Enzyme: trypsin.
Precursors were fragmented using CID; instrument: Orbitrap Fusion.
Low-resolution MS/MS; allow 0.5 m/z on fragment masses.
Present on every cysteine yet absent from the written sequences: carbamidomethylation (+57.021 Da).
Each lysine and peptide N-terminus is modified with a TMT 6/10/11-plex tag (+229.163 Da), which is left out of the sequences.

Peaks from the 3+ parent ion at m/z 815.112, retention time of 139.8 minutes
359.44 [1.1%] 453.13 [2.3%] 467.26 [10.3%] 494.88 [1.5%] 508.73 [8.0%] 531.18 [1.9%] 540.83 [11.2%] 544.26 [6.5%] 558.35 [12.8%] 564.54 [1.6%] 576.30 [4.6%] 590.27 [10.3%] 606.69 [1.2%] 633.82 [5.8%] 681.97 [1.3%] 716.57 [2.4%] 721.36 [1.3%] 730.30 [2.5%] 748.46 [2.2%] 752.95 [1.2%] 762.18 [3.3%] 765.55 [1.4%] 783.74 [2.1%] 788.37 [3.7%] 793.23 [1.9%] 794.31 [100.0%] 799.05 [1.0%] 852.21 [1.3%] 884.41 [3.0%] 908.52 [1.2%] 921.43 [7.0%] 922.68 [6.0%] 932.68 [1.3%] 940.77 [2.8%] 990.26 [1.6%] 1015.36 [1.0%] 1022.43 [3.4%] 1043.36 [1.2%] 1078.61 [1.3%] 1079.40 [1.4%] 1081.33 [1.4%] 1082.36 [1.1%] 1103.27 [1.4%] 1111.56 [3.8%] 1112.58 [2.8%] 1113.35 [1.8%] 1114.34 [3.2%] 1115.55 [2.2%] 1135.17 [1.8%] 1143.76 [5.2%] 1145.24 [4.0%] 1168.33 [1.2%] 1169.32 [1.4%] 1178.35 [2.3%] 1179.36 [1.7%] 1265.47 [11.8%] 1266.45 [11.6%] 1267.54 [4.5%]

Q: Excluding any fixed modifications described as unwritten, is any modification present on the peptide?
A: Yes, list oxidation on M5.

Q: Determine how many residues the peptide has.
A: 16 residues in total.

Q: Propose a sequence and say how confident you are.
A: EKSEM[+15.9949]VPSCPFIYIIR - 0.99

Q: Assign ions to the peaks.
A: 467.26 is b4²⁺; 590.27 is b6²⁺; 716.57 is b2; 762.18 is b9²⁺; 921.43 is y7; 940.77 is b12²⁺; 1265.47 is y10; 1266.45 is y10+i

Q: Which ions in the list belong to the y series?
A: y7 and y10.

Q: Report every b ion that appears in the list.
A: b2, b4, b6, b9 and b12.